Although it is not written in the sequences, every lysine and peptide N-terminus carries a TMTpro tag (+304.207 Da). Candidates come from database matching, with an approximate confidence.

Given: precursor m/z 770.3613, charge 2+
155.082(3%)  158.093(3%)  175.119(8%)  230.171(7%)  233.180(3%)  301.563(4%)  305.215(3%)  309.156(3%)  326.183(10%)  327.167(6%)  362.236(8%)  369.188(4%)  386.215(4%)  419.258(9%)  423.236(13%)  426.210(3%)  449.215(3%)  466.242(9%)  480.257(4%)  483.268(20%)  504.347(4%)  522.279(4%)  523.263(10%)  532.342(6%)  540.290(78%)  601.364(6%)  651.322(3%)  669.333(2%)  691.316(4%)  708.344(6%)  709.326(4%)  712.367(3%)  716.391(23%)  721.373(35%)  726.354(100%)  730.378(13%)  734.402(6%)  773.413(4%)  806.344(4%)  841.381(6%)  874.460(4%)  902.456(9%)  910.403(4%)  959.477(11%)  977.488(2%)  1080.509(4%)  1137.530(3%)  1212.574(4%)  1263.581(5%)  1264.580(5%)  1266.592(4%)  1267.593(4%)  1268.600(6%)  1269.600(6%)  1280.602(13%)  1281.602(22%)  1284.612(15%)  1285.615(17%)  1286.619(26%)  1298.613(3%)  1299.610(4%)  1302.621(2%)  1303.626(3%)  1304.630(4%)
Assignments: 175.119: y1 +R; 386.215: y4 +PGG; 483.268: y5 +P; 540.290: y6 +G; 669.333: y7 +E; 726.354: y8 +G; 841.381: y9 +D; 362.236: b1 +G; 419.258: b2 +G; 532.342: b3 +L; 158.093: y1-NH3; 369.188: y4-NH3; 466.242: y5-NH3; 523.263: y6-NH3; 651.322: y7-H2O; 708.344: y8-H2O; 709.326: y8-NH3; 910.403: y10-H3PO4; 1080.509: y12-H3PO4; 601.364: b4-H3PO4; 716.391: b5-H3PO4; 773.413: b6-H3PO4; 902.456: b7-H3PO4; 959.477: b8-H3PO4; 504.347: a3; 721.373: precursor-H3PO4^2; 155.082: GP internal; 309.156: GPPG internal; 305.215: intact tag
Peptide matches:
- GGLS[Phospho]DGEGPPGGR [0.99]
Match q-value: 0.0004
Protein match: Synaptic vesicle glycoprotein 2A (Sv2a, Q9JIS5)
Protein positions: 124-136
Protein's organism: Mus musculus
Measured neutral mass: 1538.708 Da
Residues whose order the peaks leave open: P10-G12

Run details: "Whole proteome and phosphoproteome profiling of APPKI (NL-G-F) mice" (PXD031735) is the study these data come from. The biological material was derived from Mus musculus. The sample: material: brain. Proteolysis was carried out with trypsin. Instrument: Q Exactive HF, HCD.